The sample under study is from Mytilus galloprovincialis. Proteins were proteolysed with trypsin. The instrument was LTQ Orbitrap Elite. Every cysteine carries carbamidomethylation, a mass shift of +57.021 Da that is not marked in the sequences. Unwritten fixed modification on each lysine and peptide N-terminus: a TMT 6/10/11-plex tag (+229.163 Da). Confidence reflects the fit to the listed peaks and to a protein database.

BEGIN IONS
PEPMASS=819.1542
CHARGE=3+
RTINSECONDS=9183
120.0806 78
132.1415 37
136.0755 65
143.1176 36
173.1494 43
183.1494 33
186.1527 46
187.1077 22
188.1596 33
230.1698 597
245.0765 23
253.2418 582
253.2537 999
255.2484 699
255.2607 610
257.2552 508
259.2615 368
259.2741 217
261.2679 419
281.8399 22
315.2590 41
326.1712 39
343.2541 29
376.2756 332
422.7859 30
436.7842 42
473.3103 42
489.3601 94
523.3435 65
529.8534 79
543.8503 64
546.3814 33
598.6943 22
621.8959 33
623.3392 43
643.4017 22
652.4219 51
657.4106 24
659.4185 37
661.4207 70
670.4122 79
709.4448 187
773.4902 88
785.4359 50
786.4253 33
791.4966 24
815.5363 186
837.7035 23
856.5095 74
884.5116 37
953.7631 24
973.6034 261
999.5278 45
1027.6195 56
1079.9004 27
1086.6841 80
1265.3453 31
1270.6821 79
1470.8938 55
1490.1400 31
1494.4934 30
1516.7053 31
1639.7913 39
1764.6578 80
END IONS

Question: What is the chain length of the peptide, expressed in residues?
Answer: Number of residues: 16.

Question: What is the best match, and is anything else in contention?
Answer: GKEVTIVGLDEFGYLK - very strong

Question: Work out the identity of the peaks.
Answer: 120.0806 = immonium F; 136.0755 = immonium Y; 230.1698 = intact tag; 376.2756 = y1+; 436.7842 = b4++; 489.3601 = y2+; 543.8503 = b6++; 621.8959 = b8++; 652.4219 = y3+; 709.4448 = y4+; 773.4902 = b3+; 856.5095 = y5+; 973.6034 = b5+; 1086.6841 = b6+; 1270.6821 = y9+; 1470.8938 = b10+
Another precursor seems to contribute: LKDPDCGPLDVDFFK [z=3] - 523.3435 = y2+; 670.4122 = y3+; 785.4359 = y4+; 815.5363 = b3+; 884.5116 = y5+; 999.5278 = y6+; 1027.6195 = b5+